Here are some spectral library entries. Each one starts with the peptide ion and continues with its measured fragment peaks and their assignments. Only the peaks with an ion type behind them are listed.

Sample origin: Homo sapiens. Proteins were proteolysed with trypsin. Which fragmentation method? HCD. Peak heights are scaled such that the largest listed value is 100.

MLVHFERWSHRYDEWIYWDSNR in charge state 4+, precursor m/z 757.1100
productMz:110.072 rel:12 ion:imm. H
productMz:120.082 rel:11 ion:imm. F
productMz:136.077 rel:69 ion:imm. Y
productMz:159.093 rel:59 ion:imm. W
productMz:175.120 rel:8 ion:y1
productMz:217.138 rel:58 ion:a2
productMz:237.138 rel:6 ion:VH internal
productMz:245.134 rel:25 ion:b2
productMz:330.643 rel:8 ion:y5-NH3^2+
productMz:376.197 rel:64 ion:y3
productMz:491.224 rel:67 ion:y4
productMz:629.630 rel:15 ion:b14^3+
productMz:677.305 rel:100 ion:y5
productMz:840.367 rel:78 ion:y6
productMz:879.423 rel:11 ion:b13^2+
productMz:879.927 rel:16 ion:b13^2+ M+1
productMz:894.745 rel:43 ion:y19^3+
productMz:895.077 rel:88 ion:y19^3+ M+1
productMz:927.771 rel:33 ion:y20^3+
productMz:943.943 rel:39 ion:b14^2+
productMz:944.448 rel:63 ion:b14^2+ M+1
productMz:965.467 rel:37 ion:y21^3+
productMz:1036.995 rel:66 ion:b15^2+
productMz:1093.531 rel:43 ion:b16^2+
Confidence: 0.99

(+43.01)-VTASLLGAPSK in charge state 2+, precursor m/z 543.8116
productMz:84.082 rel:40 ion:imm. K-NH3
productMz:86.097 rel:100 ion:imm. L/I
productMz:115.087 rel:64 ion:a1
productMz:129.103 rel:62 ion:y1-H2O
productMz:130.087 rel:18 ion:y1-NH3
productMz:143.082 rel:36 ion:b1
productMz:147.113 rel:26 ion:y1
productMz:157.097 rel:14 ion:PS-CO internal
productMz:173.129 rel:10 ion:SL-CO internal
productMz:183.113 rel:6 ion:SL-H2O internal
productMz:185.092 rel:4 ion:PS internal
productMz:201.124 rel:4 ion:SL internal
productMz:226.119 rel:26 ion:b2-H2O
productMz:234.145 rel:10 ion:y2
productMz:242.150 rel:3 ion:LGA internal
productMz:244.129 rel:15 ion:b2
productMz:297.156 rel:13 ion:b3-H2O
productMz:313.186 rel:3 ion:y3-H2O
productMz:315.166 rel:4 ion:b3
productMz:331.197 rel:58 ion:y3
productMz:384.189 rel:14 ion:b4-H2O
productMz:402.237 rel:4 ion:y4
productMz:459.256 rel:21 ion:y5
productMz:497.274 rel:5 ion:b5-H2O
productMz:572.344 rel:17 ion:y6
productMz:772.453 rel:3 ion:y8
productMz:843.485 rel:5 ion:y9
Confidence: 0.99

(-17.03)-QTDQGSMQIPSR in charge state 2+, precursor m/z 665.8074
productMz:158.093 rel:1 ion:y1-NH3
productMz:175.119 rel:11 ion:y1
productMz:185.093 rel:3 ion:a2
productMz:195.077 rel:6 ion:b2-H2O
productMz:213.087 rel:2 ion:b2
productMz:244.094 rel:7 ion:DQ internal
productMz:245.125 rel:1 ion:y2-NH3
productMz:260.107 rel:3 ion:MQ internal
productMz:262.151 rel:3 ion:y2
productMz:310.104 rel:3 ion:b3-H2O
productMz:328.114 rel:7 ion:b3
productMz:341.193 rel:5 ion:y3-H2O
productMz:342.178 rel:7 ion:y3-NH3
productMz:345.141 rel:10 ion:TDQ internal
productMz:359.204 rel:100 ion:y3
productMz:404.160 rel:1 ion:QGSM internal
productMz:438.162 rel:1 ion:b4-H2O
productMz:456.174 rel:10 ion:b4
productMz:472.288 rel:20 ion:y4
productMz:493.248 rel:3 ion:y9-H2O^2+
productMz:495.185 rel:3 ion:b5-H2O
productMz:496.172 rel:1 ion:b5-NH3
productMz:513.196 rel:13 ion:b5
productMz:572.234 rel:2 ion:a6
productMz:582.216 rel:20 ion:b6-H2O
productMz:583.320 rel:3 ion:y5-NH3
productMz:600.227 rel:12 ion:b6
productMz:600.346 rel:12 ion:y5
productMz:713.252 rel:8 ion:b7-H2O
productMz:731.262 rel:2 ion:b7
productMz:731.386 rel:18 ion:y6
productMz:818.418 rel:11 ion:y7
productMz:841.314 rel:3 ion:b8-H2O
productMz:857.425 rel:3 ion:y8-H2O
productMz:875.442 rel:30 ion:y8
productMz:954.409 rel:1 ion:b9-H2O
productMz:972.409 rel:4 ion:b9
productMz:986.482 rel:2 ion:y9-NH3
Confidence: 0.99

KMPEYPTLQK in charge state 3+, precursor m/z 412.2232
productMz:129.103 rel:28 ion:y1-H2O
productMz:130.087 rel:4 ion:y1-NH3
productMz:136.076 rel:100 ion:imm. Y
productMz:147.114 rel:8 ion:y1
productMz:171.114 rel:4 ion:PT-CO internal
productMz:181.098 rel:5 ion:PT-H2O internal
productMz:187.146 rel:3 ion:TL-CO internal
productMz:197.130 rel:3 ion:TL-H2O internal
productMz:199.109 rel:11 ion:PT internal
productMz:215.140 rel:3 ion:TL internal
productMz:227.104 rel:31 ion:PE internal
productMz:242.152 rel:3 ion:LQ internal
productMz:257.162 rel:9 ion:y2-H2O
productMz:258.146 rel:11 ion:y2-NH3
productMz:260.144 rel:5 ion:b2
productMz:275.172 rel:8 ion:y2
productMz:293.683 rel:31 ion:y5^2+
productMz:312.192 rel:4 ion:PTL internal
productMz:357.199 rel:3 ion:b3
productMz:358.145 rel:8 ion:MPE internal
productMz:388.257 rel:11 ion:y3
productMz:390.168 rel:18 ion:PEY internal
productMz:440.252 rel:6 ion:PTLQ internal
productMz:468.230 rel:3 ion:b4-H2O
productMz:469.213 rel:14 ion:b4-NH3
productMz:471.294 rel:4 ion:y4-H2O
productMz:486.241 rel:39 ion:b4
productMz:489.306 rel:22 ion:y4
productMz:568.350 rel:16 ion:y5-H2O
productMz:586.359 rel:46 ion:y5
productMz:632.280 rel:5 ion:b5-NH3
productMz:649.306 rel:9 ion:b5
productMz:731.413 rel:3 ion:y6-H2O
Confidence: 0.99